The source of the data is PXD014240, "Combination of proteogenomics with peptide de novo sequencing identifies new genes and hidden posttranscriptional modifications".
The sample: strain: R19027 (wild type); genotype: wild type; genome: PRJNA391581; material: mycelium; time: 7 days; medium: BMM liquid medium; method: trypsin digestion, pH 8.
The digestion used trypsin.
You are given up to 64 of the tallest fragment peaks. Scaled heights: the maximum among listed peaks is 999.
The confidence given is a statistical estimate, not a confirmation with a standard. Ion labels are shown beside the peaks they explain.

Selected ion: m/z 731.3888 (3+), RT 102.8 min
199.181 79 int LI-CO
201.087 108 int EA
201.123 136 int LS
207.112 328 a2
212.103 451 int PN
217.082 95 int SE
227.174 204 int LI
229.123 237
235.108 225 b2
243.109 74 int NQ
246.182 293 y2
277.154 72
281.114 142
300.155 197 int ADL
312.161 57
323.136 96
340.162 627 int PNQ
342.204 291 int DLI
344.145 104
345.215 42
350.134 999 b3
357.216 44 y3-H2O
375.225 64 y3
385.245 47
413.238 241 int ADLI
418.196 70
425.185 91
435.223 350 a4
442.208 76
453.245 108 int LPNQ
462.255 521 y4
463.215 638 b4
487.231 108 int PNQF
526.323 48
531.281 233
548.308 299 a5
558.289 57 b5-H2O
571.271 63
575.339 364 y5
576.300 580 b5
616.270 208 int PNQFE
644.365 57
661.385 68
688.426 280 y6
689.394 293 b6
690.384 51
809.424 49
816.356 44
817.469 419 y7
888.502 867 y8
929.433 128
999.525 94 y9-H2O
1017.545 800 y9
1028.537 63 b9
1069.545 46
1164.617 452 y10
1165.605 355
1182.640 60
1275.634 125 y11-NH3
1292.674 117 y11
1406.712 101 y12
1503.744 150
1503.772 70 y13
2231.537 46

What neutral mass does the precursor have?
2191.145 Da, the result of (m/z minus 1.00728) times 3.

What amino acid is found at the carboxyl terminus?
That is lysine (K).

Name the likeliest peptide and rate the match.
YADLILPNQFEAELLSEVK - 99%